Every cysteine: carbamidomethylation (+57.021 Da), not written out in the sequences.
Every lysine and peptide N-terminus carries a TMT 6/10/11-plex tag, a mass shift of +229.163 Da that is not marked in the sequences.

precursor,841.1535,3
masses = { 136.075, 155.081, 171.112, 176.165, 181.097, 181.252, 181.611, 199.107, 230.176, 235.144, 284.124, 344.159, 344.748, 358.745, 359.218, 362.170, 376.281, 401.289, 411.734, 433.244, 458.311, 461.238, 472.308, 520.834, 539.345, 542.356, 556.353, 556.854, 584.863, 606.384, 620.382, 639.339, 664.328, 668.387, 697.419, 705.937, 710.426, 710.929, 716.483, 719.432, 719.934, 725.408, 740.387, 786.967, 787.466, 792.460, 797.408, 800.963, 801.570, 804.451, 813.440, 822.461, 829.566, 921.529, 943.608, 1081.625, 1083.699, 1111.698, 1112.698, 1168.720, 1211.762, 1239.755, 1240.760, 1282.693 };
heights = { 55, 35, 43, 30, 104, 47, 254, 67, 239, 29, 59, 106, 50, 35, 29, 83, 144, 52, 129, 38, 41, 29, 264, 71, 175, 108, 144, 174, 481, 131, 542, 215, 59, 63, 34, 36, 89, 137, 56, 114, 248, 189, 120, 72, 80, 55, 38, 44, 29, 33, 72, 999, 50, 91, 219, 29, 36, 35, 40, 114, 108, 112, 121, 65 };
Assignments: 822.461 is y5; 620.382 is b8++; 584.863 is b7++; 472.308 is b4++; 943.608 is b4; 725.408 is y4; 539.345 is y2; 556.854 is b6++ iso1; 376.281 is y1; 556.353 is b6++; 710.929 is b10-NH3++; 411.734 is y5++; 1240.760 is b8 iso1; 1168.720 is b7; 719.432 is b10++; 1239.755 is b8; 1211.762 is a8; 921.529 is y6; 710.426 is b10-H2O++; 520.834 is b5++; 1282.693 is y9; 668.387 is y3; 716.483 is b2; 792.460 is b11-NH3++; 136.075 is imm Y; 829.566 is b3; 800.963 is b11++; 1112.698 is b6 iso1; 1083.699 is a6; 1111.698 is b6; 155.081 is internal-PG; 358.745 is b2++; 804.451 is y5-H2O; 801.570 is a3; 359.218 is b1
Rank 1: EKINPAGAPTYVPGEYK 99%
Mods: only the fixed ones; Elemental formula: C108[13C]12H188N23[15N]3O32; Calculated monoisotopic mass: 2520.4197 Da; Mass error: +7.5 ppm; From protein: Trigger factor (tig, P0A851); Organism: Escherichia coli; Precursor neutral mass: 2520.439 Da; Residues whose order the peaks leave open: P9-T10

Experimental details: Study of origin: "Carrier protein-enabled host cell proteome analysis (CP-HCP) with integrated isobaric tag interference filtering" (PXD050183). The sample analysed here came from Escherichia coli. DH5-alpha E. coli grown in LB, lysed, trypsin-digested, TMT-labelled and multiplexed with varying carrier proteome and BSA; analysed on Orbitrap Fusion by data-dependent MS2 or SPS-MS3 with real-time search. The sample: strain: DH5-alpha; material: cell lysate digest; medium: LB broth. The peptides result from digestion with trypsin. The spectra come from Orbitrap Fusion, and fragmentation was by HCD.